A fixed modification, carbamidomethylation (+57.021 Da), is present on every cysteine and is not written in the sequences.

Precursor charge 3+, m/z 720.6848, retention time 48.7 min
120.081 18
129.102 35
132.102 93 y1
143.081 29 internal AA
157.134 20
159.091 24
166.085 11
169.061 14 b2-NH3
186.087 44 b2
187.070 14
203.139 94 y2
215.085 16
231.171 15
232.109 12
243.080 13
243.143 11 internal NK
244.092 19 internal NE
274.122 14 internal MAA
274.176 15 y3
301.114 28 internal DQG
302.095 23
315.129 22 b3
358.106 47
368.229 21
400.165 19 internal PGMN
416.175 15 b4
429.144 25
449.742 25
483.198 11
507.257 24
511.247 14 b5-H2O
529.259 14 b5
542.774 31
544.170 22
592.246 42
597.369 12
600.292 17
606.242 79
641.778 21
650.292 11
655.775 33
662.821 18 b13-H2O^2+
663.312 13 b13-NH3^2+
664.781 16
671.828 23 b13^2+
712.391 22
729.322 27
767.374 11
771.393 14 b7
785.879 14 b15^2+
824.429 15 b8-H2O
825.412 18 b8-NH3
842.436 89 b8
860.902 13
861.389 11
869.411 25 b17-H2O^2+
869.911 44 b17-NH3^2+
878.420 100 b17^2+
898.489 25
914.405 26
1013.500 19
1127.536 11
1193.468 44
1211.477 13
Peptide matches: {"ANETLNKAPGMNTIDQGMAAL": "99%"}
Modifications: none | Formula: C89H150N26O32S2 | Calculated monoisotopic mass: 2159.0351 Da | Explained intensity: 49% | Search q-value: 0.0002 | Order taken from the database: A1-N2, N6-K7, P9-T13, I14-D15, Q16-G17

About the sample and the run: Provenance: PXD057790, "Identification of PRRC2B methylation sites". Source organism: Homo sapiens. Sample conditions: strain: HEK 293T; extract: chymotrypsin digest. The proteins had been digested by chymotrypsin. Acquired on Q Exactive with HCD.